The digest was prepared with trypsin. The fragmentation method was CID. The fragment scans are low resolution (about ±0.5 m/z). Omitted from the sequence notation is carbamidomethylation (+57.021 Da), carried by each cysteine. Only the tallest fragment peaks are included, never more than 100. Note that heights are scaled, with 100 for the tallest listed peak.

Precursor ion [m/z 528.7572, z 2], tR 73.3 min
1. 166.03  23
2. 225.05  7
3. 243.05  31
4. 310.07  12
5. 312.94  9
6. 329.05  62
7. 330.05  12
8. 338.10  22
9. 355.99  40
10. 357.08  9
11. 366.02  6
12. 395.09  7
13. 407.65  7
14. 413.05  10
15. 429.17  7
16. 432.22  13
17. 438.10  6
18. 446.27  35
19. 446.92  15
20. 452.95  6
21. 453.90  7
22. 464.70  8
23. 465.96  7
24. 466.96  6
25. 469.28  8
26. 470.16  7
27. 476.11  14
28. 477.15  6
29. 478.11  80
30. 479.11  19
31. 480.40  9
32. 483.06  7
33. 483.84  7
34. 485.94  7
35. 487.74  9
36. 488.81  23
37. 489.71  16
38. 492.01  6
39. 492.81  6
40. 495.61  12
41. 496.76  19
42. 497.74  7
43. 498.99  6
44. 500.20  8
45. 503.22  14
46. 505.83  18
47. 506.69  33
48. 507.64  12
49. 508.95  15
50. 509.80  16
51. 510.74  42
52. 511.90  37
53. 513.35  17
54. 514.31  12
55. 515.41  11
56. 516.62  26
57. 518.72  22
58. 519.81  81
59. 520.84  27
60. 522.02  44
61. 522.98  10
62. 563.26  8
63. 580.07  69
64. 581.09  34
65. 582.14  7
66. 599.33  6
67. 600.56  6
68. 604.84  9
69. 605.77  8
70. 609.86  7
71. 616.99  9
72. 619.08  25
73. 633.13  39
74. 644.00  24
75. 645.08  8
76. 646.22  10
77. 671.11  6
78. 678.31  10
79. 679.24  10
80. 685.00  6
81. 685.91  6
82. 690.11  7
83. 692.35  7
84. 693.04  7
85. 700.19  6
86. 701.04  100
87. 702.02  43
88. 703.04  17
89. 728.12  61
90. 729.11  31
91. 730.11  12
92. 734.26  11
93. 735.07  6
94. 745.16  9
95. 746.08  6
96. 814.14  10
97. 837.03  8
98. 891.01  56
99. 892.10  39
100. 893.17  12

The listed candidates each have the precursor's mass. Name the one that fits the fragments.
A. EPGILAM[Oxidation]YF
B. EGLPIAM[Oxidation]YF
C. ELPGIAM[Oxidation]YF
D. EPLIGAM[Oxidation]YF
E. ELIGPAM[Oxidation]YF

The answer is ELIGPAM[Oxidation]YF, option E. A count of matched b and y ions gives 7 for A, 7 for B, 9 for C, 8 for D and 13 for E.

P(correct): 0.99
What each peak is: y6 701.04, precursor-H2O^2 519.81, y2 329.05, b7 728.12, y6+i 702.02, b3 355.99, b7+i 729.11, b2 243.05, y5 644.00, y1 166.03, b3-H2O 338.10, y3 476.11, b4 413.05, y7 814.14, b3+i 357.08, y5+i 645.08, b2-H2O 225.05, b4-H2O 395.09, a7 700.19, b5-H2O 492.01